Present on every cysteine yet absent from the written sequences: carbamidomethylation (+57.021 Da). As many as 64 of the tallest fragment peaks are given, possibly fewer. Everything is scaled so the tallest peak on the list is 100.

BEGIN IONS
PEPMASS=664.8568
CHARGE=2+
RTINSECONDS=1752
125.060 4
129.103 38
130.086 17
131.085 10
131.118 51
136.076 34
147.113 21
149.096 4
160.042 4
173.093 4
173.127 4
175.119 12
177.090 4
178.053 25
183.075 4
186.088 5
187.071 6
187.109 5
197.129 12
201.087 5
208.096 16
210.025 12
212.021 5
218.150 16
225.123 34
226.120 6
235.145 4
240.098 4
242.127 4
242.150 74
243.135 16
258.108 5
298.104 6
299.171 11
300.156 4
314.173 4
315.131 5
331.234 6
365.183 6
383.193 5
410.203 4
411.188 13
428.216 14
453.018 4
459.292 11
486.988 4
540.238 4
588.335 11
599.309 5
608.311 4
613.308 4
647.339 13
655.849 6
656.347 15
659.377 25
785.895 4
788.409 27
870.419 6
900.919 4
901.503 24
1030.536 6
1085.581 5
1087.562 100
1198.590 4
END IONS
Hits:
* LQGELEAEQLAK - near certain, 99%
Modified residues: none | Monoisotopic mass: 1327.6983 Da | Share of listed intensity explained: 67% | Protein: Myosin-2 heavy chain (mhcA, P08799) | Taxon: Dictyostelium discoideum | Order not shown by the fragments: none
Fragment ions: y1 (147.11), y2 (218.15), y3 (331.23), y4 (459.29), y5 (588.34), y6 (659.38), y7 (788.41), y8 (901.50), y9 (1030.54), y10 (1087.56), y11^2+ (608.31), b2 (242.15), b3 (299.17), b4 (428.22), b8 (870.42), y1-18 (129.10), y1-17 (130.09), y11-17 (1198.59), y11-18^2+ (599.31), b2-17 (225.12), b4-18 (410.20), b4-17 (411.19), prec-18^2+ (655.85), prec-17^2+ (656.35), internal EA-28 (173.09), internal EA-18 (183.08), internal QG (186.09), internal GE (187.07), internal EA (201.09), internal EQ-18 (240.10), internal EL (243.14), internal EQ (258.11), internal GEL (300.16), internal LEA (314.17), internal QGE (315.13)

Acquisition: Sample origin: Dictyostelium discoideum. Recorded for this sample: strain: AX3; genotype: wild type; treatment: immunoprecipitation with anti-O-Ser-fucose antibody; extract: anti-FOS immunoprecipitate. Proteins were digested with trypsin. Recorded with HCD fragmentation (instrument: Q Exactive Plus).